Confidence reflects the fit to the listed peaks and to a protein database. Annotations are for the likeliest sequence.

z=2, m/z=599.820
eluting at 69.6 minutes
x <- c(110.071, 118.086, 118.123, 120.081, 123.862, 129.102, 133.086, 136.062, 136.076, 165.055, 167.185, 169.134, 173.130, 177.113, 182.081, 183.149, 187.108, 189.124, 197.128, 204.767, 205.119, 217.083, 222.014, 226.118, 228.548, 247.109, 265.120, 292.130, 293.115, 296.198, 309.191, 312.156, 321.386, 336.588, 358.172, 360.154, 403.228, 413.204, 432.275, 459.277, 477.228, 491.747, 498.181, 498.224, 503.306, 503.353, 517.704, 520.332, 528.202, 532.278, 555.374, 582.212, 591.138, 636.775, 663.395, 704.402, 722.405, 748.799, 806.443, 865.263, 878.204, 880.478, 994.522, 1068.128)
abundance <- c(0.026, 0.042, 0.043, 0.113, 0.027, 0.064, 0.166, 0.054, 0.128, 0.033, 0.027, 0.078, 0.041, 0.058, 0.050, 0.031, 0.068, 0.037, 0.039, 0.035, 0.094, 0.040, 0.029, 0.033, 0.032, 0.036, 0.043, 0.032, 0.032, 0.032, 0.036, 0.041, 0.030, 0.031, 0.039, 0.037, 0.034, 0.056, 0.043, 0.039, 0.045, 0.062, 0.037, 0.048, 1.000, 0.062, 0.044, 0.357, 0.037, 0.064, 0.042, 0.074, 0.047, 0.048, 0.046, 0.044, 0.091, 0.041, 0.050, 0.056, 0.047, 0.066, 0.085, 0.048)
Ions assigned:
118.086 y1
169.134 a2
187.108 y2-H2O
197.128 b2
205.119 y2
296.198 b3
358.172 y4-H2O
477.228 y5
704.402 b7-H2O
722.405 b7
880.478 b9
994.522 b10
Leading candidate: VPVDTPLTGNSV
P(correct): 0.99
Modified residues: none
Molecular formula: C52H87N13O19
Matched intensity: 16%
Bonds covered: 6 of 11
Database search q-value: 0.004
Measured neutral mass: 1197.625 Da
Order not shown by the fragments: V1-P2, D4-L7, T8-G9

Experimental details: Sampled organism(s): Homo sapiens. The sample: material: primary tumor tissue (large intestine); clinical group: mucinous adenocarcinoma; extract: HLA class I peptides (W6/32 immunoprecipitation). Protease treatment was omitted before the peptides were measured. Measured on Orbitrap Ascend.